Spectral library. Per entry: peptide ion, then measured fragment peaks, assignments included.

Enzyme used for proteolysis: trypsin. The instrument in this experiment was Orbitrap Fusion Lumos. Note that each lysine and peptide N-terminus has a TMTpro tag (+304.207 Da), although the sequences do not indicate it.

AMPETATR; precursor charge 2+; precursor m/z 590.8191
```
picco 175.119 int. 15 [y1]
picco 226.822 int. 24
picco 227.102 int. 3
picco 230.170 int. 5
picco 233.181 int. 2
picco 239.096 int. 2
picco 243.320 int. 2
picco 259.140 int. 7 [y2-NH3]
picco 274.139 int. 2 [int TAT]
picco 276.167 int. 2 [y2]
picco 305.214 int. 4 [cleaved tag]
picco 310.141 int. 6 [int PET-H2O]
picco 328.149 int. 5 [int PET]
picco 330.177 int. 4 [y3-NH3]
picco 347.203 int. 3 [y3]
picco 348.257 int. 4 [a1]
picco 367.199 int. 2
picco 376.251 int. 22 [b1]
picco 381.176 int. 3
picco 399.187 int. 4 [int PETA]
picco 408.716 int. 5
picco 417.719 int. 3
picco 430.239 int. 3 [y4-H2O]
picco 431.225 int. 4 [y4-NH3]
picco 434.258 int. 4
picco 444.236 int. 2
picco 448.251 int. 31 [y4]
picco 479.297 int. 3 [a2]
picco 482.222 int. 2
picco 500.235 int. 2 [int PETAT]
picco 505.293 int. 3
picco 507.292 int. 36 [b2]
picco 568.806 int. 8
picco 581.812 int. 9 [prec-H2O++]
picco 596.303 int. 3
picco 614.312 int. 2
picco 639.311 int. 2
picco 649.287 int. 2
picco 657.321 int. 11 [y6-NH3]
picco 674.346 int. 18 [y6]
picco 705.389 int. 3 [a4]
picco 733.387 int. 21 [b4]
picco 745.196 int. 2
picco 788.361 int. 3 [y7-NH3]
picco 790.417 int. 2
picco 805.385 int. 10 [y7]
picco 806.453 int. 3
picco 816.423 int. 5 [b5-H2O]
picco 834.432 int. 8 [b5]
picco 876.421 int. 5
picco 905.470 int. 5 [b6]
picco 930.430 int. 2
picco 933.444 int. 2
picco 948.459 int. 4
picco 951.465 int. 10
picco 974.482 int. 2
picco 975.467 int. 3
picco 980.488 int. 3
picco 981.489 int. 4
picco 1002.469 int. 13
picco 1008.487 int. 11
picco 1019.495 int. 100
picco 1023.503 int. 58
picco 1025.512 int. 86
```
ID confidence: 99%

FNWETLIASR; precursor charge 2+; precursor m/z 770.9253
```
picco 175.119 int. 11 [y1]
picco 226.825 int. 13
picco 230.170 int. 6
picco 233.180 int. 2
picco 245.124 int. 3 [y2-NH3]
picco 262.150 int. 3 [y2]
picco 301.129 int. 2
picco 305.214 int. 6 [cleaved tag]
picco 316.161 int. 5 [y3-NH3]
picco 333.187 int. 6 [y3]
picco 376.705 int. 2
picco 424.287 int. 8 [a1]
picco 429.243 int. 2 [y4-NH3]
picco 430.172 int. 1 [int NWE]
picco 441.227 int. 3
picco 446.270 int. 5 [y4]
picco 451.320 int. 2
picco 452.282 int. 14 [b1]
picco 482.745 int. 7
picco 483.240 int. 1
picco 491.750 int. 7
picco 513.208 int. 1
picco 531.219 int. 1 [int NWET]
picco 538.328 int. 1 [a2]
picco 539.286 int. 6
picco 559.354 int. 4 [y5]
picco 566.325 int. 13 [b2]
picco 616.375 int. 1
picco 626.293 int. 1
picco 642.390 int. 2 [y6-H2O]
picco 660.403 int. 20 [y6]
picco 724.408 int. 2 [a3]
picco 742.444 int. 1
picco 748.914 int. 5
picco 752.401 int. 8 [b3]
picco 761.918 int. 7 [prec-H2O++]
picco 762.411 int. 9 [prec-NH3++]
picco 789.443 int. 7 [y7]
picco 853.454 int. 2 [a4]
picco 881.448 int. 11 [b4]
picco 938.466 int. 1
picco 964.483 int. 9 [b5-H2O]
picco 975.523 int. 11 [y8]
picco 982.495 int. 14 [b5]
picco 1051.542 int. 2
picco 1067.583 int. 2 [a6]
picco 1072.536 int. 5 [y9-NH3]
picco 1077.570 int. 5 [b6-H2O]
picco 1089.564 int. 20 [y9]
picco 1095.577 int. 14 [b6]
picco 1208.658 int. 4 [b7]
picco 1236.631 int. 8
picco 1279.693 int. 2 [b8]
picco 1290.645 int. 2
picco 1293.659 int. 2
picco 1308.667 int. 9
picco 1311.675 int. 11
picco 1362.681 int. 13
picco 1379.705 int. 100
picco 1383.712 int. 66
picco 1385.723 int. 63
picco 1407.700 int. 6
picco 1411.706 int. 5
picco 1414.718 int. 6
```
ID confidence: 99%

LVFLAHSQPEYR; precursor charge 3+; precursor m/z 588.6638
```
picco 110.071 int. 63 [immonium H]
picco 120.080 int. 19 [immonium F]
picco 209.102 int. 6 [int AH]
picco 225.098 int. 7 [int HS]
picco 226.810 int. 5
picco 226.826 int. 22
picco 227.102 int. 6 [int PE]
picco 230.170 int. 5
picco 233.179 int. 3
picco 261.159 int. 2 [int FL]
picco 288.202 int. 21
picco 296.135 int. 3 [int AHS]
picco 305.135 int. 4
picco 305.213 int. 11 [cleaved tag]
picco 321.154 int. 7 [y2-NH3]
picco 335.146 int. 3 [int HSQ-H2O]
picco 338.181 int. 47 [y2]
picco 353.156 int. 6 [int HSQ]
picco 362.237 int. 4
picco 376.251 int. 4
picco 390.303 int. 8 [a1]
picco 418.298 int. 43 [b1]
picco 447.324 int. 4
picco 449.711 int. 14 [y7-H2O++]
picco 458.716 int. 22 [y7++]
picco 475.319 int. 21
picco 489.335 int. 9
picco 493.310 int. 7 [b6++]
picco 494.234 int. 4 [y8++]
picco 517.366 int. 71 [b2]
picco 527.821 int. 10 [b7-H2O++]
picco 547.248 int. 19 [y4-NH3]
picco 564.276 int. 53 [y4]
picco 582.656 int. 8 [prec-H2O+++]
picco 600.855 int. 7 [b8++]
picco 624.311 int. 3 [y10++]
picco 636.437 int. 11 [a3]
picco 663.435 int. 5
picco 664.434 int. 100 [b3]
picco 674.322 int. 6 [y5-H2O]
picco 675.308 int. 8 [y5-NH3]
picco 692.334 int. 24 [y5]
picco 700.398 int. 4
picco 704.899 int. 3 [b10-H2O++]
picco 738.968 int. 12
picco 749.519 int. 6 [a4]
picco 762.344 int. 4 [y6-NH3]
picco 777.518 int. 51 [b4]
picco 779.366 int. 97 [y6]
picco 789.352 int. 3
picco 801.997 int. 4
picco 802.996 int. 6
picco 805.005 int. 6
picco 848.555 int. 58 [b5]
picco 898.415 int. 5 [y7-H2O]
picco 916.424 int. 44 [y7]
picco 969.455 int. 2 [y8-H2O]
picco 987.461 int. 35 [y8]
picco 1100.545 int. 14 [y9]
picco 1247.612 int. 16 [y10]
picco 1346.684 int. 8 [y11]
picco 1445.859 int. 2
picco 1447.853 int. 2
picco 1453.873 int. 2
```
ID confidence: 99%